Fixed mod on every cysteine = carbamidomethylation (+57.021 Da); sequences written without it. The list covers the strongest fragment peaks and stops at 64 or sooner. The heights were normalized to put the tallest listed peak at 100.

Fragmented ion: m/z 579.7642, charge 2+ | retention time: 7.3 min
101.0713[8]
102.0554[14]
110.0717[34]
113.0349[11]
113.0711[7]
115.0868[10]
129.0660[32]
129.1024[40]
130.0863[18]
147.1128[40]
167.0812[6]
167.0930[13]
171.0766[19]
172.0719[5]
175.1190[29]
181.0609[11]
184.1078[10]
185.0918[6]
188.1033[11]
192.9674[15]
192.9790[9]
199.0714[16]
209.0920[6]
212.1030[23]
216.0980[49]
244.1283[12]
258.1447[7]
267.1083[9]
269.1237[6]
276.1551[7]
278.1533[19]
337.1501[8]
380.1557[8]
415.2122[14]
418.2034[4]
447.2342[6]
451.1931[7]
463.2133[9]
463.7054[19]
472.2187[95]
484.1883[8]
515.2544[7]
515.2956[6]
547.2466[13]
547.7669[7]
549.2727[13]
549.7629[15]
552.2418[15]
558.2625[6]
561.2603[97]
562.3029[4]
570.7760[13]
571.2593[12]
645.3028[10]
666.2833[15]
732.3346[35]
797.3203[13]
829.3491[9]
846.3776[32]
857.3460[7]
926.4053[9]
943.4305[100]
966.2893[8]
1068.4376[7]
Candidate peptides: {"TNPNSTEHMK": "99%"}
Calculated mass: 1157.5135 Da
Intensity explained: 56%
Source protein: Importin subunit beta-1 (KPNB1, Q14974)
Protein positions: 138-147
Protein's organism: Homo sapiens
Precursor neutral mass: 1157.514 Da
Residues the ladder does not order: T1-N2, T6-E7
Fragment annotation: immonium E (102.0554), immonium H (110.0717), y1-H2O (129.1024), y1-NH3 (130.0863), y1 (147.1128), int. NP-CO (184.1078), a2 (188.1033), b2-NH3 (199.0714), int. NP (212.1030), b2 (216.0980), int. EH (267.1083), y2 (278.1533), y3 (415.2122), y8-H2O 2+ (463.2133), y8-NH3 2+ (463.7054), y8 2+ (472.2187), y5 (645.3028), int. PNSTEH (666.2833), y6 (732.3346), y7-NH3 (829.3491), y7 (846.3776), y8-NH3 (926.4053), y8 (943.4305)

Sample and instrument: Taxon: Homo sapiens. Recorded for this sample: material: saliva; clinical group: healthy; fraction: 6. The fragmentation method was HCD.